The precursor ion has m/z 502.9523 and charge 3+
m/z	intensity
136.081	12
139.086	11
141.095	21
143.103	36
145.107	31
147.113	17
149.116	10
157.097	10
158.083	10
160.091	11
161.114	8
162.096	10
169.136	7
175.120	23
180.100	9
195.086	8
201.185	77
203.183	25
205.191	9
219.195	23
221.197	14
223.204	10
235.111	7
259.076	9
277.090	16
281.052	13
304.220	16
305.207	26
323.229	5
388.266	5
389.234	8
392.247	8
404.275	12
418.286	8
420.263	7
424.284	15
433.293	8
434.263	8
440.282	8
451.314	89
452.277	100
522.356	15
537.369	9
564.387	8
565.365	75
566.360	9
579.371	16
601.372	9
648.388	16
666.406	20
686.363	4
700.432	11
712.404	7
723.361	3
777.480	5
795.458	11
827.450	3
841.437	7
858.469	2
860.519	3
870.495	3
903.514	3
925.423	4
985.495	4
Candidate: [iTRAQ8plex]-FIM[Oxidation]ESGAK[iTRAQ8plex]
P(correct): 99%
PTMs: an iTRAQ 8-plex tag on the N-terminus, oxidation on M3 and an iTRAQ 8-plex tag on K8 | Formula: C53[13C]14H111N15[15N]2O19S | Calculated mass: 1505.8373 Da | Bonds covered: 7 of 7 | Protein match: Small ribosomal subunit protein uS3 (RPS3, P23396) | Location: 125-132 | Species: Homo sapiens
Peak annotations: 452.277 b1+, 451.314 y1+, 565.365 b2+, 666.406 y4+, 579.371 y3+, 648.388 y4-H2O+, 522.356 y2+, 424.284 a1+, 795.458 y5+, 537.369 a2+, 712.404 b3+, 841.437 b4+, 985.495 b6+

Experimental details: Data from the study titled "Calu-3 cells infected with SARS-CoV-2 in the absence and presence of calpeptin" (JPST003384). The sample material stems from Homo sapiens. Digestion enzyme: trypsin. Instrument for these spectra: TripleTOF 5600.